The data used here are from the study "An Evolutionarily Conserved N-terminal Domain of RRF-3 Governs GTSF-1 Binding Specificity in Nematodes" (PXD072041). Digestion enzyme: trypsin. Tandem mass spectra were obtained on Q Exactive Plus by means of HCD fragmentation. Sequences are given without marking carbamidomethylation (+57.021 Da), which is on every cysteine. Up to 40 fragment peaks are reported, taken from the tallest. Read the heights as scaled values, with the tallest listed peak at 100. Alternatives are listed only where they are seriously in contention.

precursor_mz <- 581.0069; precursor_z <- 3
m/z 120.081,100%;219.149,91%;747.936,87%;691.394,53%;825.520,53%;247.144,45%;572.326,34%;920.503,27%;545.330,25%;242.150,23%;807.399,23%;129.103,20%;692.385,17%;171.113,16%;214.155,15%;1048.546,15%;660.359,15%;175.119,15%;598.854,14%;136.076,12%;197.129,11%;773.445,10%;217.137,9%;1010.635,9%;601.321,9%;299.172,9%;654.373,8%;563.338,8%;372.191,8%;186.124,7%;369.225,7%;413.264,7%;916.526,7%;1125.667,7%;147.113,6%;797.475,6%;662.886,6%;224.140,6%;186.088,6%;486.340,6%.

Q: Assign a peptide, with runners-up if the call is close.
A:
1. FVLGQADGKPLEVVIR, probability 99%

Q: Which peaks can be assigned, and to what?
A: y1 = 175.119 | y4 = 486.340 | y7 = 825.520 | y7^2 = 413.264 | y9 = 1010.635 | y10 = 1125.667 | y10^2 = 563.338 | y11^2 = 598.854 | y12^2 = 662.886 | y13^2 = 691.394 | y14^2 = 747.936 | y15^2 = 797.475 | b2 = 247.144 | y12-NH3^2 = 654.373 | a2 = 219.149 | int(LG) = 171.113 | int(GQ) = 186.088 | int(GK) = 186.124 | int(LGQ) = 299.172 | int(ADGK) = 372.191 | imm(F) = 120.081

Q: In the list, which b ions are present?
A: b2.